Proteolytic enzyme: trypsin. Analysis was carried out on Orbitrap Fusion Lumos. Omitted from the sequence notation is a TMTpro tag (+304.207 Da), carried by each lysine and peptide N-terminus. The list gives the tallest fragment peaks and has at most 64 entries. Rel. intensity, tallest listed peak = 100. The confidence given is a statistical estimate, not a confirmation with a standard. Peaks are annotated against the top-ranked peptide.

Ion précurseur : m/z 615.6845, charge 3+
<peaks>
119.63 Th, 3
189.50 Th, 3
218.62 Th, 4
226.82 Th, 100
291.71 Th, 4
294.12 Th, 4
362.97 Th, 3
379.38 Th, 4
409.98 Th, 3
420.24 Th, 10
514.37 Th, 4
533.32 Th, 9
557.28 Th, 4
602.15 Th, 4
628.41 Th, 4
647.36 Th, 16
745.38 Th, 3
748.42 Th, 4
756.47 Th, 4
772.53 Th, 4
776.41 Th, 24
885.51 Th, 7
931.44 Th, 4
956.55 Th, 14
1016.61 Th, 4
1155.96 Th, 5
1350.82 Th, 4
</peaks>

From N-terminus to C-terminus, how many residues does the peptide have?
13 residues long.

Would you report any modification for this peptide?
No modifications to list.

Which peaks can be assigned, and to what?
420.24 [b1], 514.37 [y4], 533.32 [b2], 628.41 [y5], 647.36 [b3], 748.42 [a4], 756.47 [y6], 776.41 [b4], 885.51 [y7], 956.55 [y8]

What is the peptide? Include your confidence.
DLNELAEQNLILR
ID confidence: 0.99

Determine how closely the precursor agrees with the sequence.
Compared with the calculated m/z (615.6849), the error amounts to -0.6 ppm.

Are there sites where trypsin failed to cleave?
None.

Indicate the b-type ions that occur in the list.
b1, b2, b3 and b4.